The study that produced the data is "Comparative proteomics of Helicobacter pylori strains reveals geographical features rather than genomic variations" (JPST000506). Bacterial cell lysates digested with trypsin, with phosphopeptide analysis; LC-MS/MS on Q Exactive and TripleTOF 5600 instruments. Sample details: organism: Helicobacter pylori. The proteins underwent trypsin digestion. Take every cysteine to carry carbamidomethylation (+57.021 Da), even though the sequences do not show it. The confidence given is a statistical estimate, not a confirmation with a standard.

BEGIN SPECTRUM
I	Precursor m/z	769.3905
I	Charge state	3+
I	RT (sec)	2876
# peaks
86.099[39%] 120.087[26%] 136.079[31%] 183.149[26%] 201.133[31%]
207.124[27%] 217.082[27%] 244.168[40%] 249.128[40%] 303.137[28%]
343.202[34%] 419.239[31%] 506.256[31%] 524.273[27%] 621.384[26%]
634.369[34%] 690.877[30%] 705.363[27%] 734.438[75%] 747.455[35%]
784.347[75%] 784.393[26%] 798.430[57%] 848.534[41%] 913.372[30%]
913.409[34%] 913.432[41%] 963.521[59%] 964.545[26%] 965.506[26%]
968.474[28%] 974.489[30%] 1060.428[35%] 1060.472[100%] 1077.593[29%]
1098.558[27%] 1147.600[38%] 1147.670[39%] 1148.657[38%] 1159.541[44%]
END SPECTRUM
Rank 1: GVVHQLITDLAVFEFSSNAMK (prob. 90%)
PTMs: none
Formula: C104H164N26O31S
Calculated monoisotopic mass: 2305.1777 Da
Matched intensity: 23%
Bond coverage: 6 of 20
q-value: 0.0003
Protein: Succinyl-CoA:3-ketoacid coenzyme A transferase subunit B (EGV97_03205, A0A4Y4XDK4)
Protein's organism: Helicobacter pylori
Order taken from the database: G1-L6, T8-D9, L10-A11, E14-K21
Ion assignments: 913.41 = y8, 1060.47 = y9, 1159.54 = y10, 634.37 = b6, 747.46 = b7, 963.52 = b9, 86.10 = imm L/I